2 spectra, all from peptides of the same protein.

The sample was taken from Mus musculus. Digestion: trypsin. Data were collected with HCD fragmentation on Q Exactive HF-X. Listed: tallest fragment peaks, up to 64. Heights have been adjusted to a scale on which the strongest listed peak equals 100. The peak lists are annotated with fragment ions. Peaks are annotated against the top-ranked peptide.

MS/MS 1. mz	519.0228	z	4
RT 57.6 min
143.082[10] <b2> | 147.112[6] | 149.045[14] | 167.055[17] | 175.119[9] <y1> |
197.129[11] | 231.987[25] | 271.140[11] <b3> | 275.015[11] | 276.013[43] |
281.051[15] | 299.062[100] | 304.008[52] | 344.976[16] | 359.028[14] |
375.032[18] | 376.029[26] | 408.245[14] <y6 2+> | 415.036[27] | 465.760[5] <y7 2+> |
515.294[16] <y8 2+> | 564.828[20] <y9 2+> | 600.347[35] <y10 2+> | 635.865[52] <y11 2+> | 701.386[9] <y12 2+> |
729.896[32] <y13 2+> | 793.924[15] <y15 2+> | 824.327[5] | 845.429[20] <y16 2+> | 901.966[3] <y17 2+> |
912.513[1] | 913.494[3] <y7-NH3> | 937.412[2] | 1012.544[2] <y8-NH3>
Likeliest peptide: AAQLCGAGMAAVVDKIRENR - confident, 99%

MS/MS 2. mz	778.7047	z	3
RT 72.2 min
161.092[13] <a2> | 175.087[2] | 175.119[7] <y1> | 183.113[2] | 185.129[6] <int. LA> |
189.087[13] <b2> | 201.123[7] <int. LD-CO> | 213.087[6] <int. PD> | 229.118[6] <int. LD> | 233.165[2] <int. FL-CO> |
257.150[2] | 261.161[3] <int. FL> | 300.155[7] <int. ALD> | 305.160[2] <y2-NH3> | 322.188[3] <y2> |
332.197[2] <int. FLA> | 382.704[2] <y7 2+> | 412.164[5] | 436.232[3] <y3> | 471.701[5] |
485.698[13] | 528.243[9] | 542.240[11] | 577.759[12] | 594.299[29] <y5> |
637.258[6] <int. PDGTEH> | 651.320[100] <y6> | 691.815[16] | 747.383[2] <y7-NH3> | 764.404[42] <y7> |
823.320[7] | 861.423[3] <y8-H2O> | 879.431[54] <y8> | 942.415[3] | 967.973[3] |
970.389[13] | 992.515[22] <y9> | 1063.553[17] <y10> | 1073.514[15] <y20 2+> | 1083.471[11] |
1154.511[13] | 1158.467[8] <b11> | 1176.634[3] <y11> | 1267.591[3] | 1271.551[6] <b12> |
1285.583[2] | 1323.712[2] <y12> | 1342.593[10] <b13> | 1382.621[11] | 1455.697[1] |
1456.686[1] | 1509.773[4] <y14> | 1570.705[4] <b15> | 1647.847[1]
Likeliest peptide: STPDGTEHGEFLALDLGGTNFR - confident, 99%

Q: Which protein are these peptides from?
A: Hexokinase-2 (Hk2, O08528).

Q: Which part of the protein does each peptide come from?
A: STPDGTEHGEFLALDLGGTNFR (70-91), AAQLCGAGMAAVVDKIRENR (830-849).

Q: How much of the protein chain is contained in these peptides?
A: The sequence coverage is 42 of 917 residues, equal to 5%.